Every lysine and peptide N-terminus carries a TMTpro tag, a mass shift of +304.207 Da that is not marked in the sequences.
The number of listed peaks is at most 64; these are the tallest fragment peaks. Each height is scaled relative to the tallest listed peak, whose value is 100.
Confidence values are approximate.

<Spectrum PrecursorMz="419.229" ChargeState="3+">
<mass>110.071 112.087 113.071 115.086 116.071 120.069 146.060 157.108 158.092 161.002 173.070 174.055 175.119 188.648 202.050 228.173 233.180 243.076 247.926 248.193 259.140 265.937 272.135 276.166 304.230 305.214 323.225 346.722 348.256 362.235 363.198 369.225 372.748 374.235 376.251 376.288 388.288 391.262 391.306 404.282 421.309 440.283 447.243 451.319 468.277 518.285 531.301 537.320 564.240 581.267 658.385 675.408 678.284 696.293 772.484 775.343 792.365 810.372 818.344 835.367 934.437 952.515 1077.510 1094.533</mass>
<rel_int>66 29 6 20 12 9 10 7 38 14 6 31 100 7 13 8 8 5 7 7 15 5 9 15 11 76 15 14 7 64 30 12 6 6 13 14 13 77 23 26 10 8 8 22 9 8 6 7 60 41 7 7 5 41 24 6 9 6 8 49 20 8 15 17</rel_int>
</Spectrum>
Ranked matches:
1. VRDW(diox)STR, 0.90
Elemental formula: C47[13C]7H87N15[15N]2O17
Bond coverage: 6 of 6
Protein match: Scaffold protein ILK (Ilk, O55222)
What each peak is: 112.087 R-NH3 immonium; 157.108 y1-H2O; 158.092 y1-NH3; 175.119 y1; 259.140 y2-NH3; 276.166 y2; 305.214 intact tag; 363.198 y3; 376.288 a1; 404.282 b1; 447.243 b4²⁺; 564.240 y4-NH3; 581.267 y4; 658.385 b3-NH3; 675.408 b3; 678.284 y5-H2O; 696.293 y5; 835.367 y6-NH3

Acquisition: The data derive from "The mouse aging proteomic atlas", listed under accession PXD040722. Sample species: Mus musculus. Sample details: strain: C57BL/6J; genotype: wild type; mixed in run: ages 6, 15, 24 and 30 months. Digestion enzyme: trypsin. Measured on Orbitrap Fusion Lumos.